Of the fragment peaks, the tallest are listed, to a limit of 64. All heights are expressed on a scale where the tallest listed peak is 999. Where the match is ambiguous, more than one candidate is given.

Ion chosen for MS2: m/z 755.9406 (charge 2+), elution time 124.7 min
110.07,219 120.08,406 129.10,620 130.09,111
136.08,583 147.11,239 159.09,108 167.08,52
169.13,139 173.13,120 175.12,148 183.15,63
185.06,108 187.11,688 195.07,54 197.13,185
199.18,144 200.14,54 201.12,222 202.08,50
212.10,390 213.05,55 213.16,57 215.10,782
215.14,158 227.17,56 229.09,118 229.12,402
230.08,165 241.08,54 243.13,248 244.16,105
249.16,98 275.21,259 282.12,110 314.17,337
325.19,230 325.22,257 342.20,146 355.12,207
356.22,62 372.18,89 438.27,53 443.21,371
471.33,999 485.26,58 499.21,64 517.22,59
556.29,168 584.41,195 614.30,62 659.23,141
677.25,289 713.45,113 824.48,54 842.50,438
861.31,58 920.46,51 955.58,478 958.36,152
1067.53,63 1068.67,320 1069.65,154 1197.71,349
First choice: DVVELLEEIPVKK
Confidence: confident, 99%
PTMs: none | Precursor mass error: +0.8 ppm | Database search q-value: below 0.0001 | Protein: Peptidase M60 domain-containing protein (MEDL_24030, A0A8S3RKI2) | Location: 129-141 | Organism: Mytilus edulis | Stretches of unproven order: D1-V2, P10-V11
Labelled peaks: y1-H2O (129.10), y1-NH3 (130.09), y1 (147.11), internal PV-CO (169.13), a2 (187.11), internal PV (197.13), internal LL-CO (199.18), internal VE-CO (201.12), b2 (215.10), internal EL-CO (215.14), internal LL (227.17), internal VE (229.12), internal EL (243.13), y2 (275.21), b3 (314.17), internal PVK (325.22), internal VEL (342.20), internal ELL (356.22), b4 (443.21), y4 (471.33), internal ELLE (485.26), b5 (556.29), y5 (584.41), y6 (713.45), y7-H2O (824.48), y7 (842.50), y8 (955.58), y9 (1068.67), y10 (1197.71)

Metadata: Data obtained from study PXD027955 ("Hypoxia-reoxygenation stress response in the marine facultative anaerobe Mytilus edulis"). Organism of origin: Mytilus edulis. The sample: material: digestive gland mitochondria; extract: phosphoprotein enrichment; treatment: hypoxia-reoxygenation (10 min anoxia, 15 min reoxygenation). Peptides were produced with trypsin as the protease. MS instrument: Q Exactive.